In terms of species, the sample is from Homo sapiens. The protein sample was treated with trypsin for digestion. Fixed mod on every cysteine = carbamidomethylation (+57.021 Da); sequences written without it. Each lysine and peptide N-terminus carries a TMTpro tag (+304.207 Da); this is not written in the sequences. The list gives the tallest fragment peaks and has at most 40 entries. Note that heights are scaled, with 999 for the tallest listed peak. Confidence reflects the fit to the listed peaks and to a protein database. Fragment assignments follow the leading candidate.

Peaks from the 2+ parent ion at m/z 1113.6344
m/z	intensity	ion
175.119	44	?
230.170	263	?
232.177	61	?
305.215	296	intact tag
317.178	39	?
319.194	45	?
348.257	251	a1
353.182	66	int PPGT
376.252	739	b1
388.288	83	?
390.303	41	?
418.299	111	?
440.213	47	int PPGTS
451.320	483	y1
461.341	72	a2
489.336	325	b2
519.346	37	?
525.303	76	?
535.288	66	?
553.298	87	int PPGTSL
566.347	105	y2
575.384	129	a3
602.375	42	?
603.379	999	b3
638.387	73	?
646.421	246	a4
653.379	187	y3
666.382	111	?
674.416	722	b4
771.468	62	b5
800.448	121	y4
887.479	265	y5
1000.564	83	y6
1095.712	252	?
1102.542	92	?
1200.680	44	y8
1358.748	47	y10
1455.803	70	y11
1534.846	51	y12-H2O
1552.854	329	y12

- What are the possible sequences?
  ALNAPPGTSLISFSDK - secure

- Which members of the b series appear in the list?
  b1, b2, b3, b4 and b5.

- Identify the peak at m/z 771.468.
  m/z 771.468 is assigned as b5, that is, the first 5 residues (ALNAP), charge 1+.

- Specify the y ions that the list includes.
  y1, y2, y3, y4, y5, y6, y8, y10, y11 and y12.